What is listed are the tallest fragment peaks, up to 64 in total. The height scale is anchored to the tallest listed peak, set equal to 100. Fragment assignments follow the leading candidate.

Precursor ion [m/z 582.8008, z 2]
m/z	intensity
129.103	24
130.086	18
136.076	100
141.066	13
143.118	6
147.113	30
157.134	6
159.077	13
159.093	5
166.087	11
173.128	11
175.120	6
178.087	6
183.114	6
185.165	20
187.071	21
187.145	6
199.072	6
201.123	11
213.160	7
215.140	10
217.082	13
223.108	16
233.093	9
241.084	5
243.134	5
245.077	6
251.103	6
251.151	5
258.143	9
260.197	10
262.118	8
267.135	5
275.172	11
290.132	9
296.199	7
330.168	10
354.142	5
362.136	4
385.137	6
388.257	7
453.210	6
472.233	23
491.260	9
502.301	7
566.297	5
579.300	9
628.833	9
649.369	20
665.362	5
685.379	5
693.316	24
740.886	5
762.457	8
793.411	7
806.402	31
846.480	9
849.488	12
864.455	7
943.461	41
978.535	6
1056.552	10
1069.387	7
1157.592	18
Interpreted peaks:
- 147.11: y1
- 275.17: y2
- 388.26: y3
- 502.30: y4
- 649.37: y5
- 762.46: y6
- 849.49: y7
- 978.54: y8
- 187.07: b2
- 129.10: y1-H2O
- 130.09: y1-NH3
- 258.14: y2-NH3
- 385.14: b4-H2O
- 159.08: a2
- 330.17: int ESI
Matches:
#1 ADESIFNIQK - confident
PTMs: none
Theoretical neutral mass: 1163.5823 Da
Intensity explained: 26%
Bond coverage: 8 of 9
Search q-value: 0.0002
Residues the ladder does not order: A1-D2
Probable second peptide in the scan: YSEIVTIHLSDNTTR [z=3] - y1 175.12, b2 251.10, y4 491.26, y6 693.32, y7 806.40, y8 943.46, y9 1056.55, y10 1157.59

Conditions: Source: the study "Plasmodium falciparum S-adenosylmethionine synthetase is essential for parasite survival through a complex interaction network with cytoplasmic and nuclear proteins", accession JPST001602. The sample: organism: Plasmodium falciparum; strain: NF54; extract: streptavidin pull-down of biotinylated proteins; method: nanoLC-MS/MS Orbitrap Exploris 480 DDA positive mode. Enzyme: trypsin. Tandem mass spectra were obtained by HCD.